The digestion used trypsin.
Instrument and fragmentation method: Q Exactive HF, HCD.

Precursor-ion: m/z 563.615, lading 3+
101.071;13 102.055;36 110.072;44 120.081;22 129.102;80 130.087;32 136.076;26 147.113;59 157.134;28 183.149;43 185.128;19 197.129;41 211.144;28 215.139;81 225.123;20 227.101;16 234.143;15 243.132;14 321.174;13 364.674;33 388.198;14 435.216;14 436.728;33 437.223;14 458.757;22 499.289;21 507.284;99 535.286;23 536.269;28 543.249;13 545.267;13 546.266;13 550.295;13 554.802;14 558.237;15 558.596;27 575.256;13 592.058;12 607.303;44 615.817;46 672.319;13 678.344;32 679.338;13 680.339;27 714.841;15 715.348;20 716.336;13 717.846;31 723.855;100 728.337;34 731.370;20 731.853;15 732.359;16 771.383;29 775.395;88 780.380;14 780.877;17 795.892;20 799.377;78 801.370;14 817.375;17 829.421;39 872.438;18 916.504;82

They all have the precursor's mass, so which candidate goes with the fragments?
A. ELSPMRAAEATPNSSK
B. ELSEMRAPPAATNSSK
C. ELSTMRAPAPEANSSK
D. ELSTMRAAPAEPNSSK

B.

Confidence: almost certain
Ion assignments:
- 102.055: a1
- 129.102: y1-18
- 130.087: y1-17
- 147.113: y1
- 215.139: a2
- 225.123: b2-18
- 234.143: y2
- 243.132: b2
- 321.174: y3
- 364.674: b6-18^2+
- 388.198: y8^2+
- 435.216: y4
- 436.728: y9^2+
- 536.269: y5
- 550.295: y11^2+
- 607.303: y6
- 615.817: y12^2+
- 678.344: y7
- 680.339: y13^2+
- 714.841: y14-18^2+
- 715.348: y14-17^2+
- 723.855: y14^2+
- 728.337: b14^2+
- 771.383: y15-18^2+
- 775.395: y8
- 799.377: b7-18
- 817.375: b7
- 872.438: y9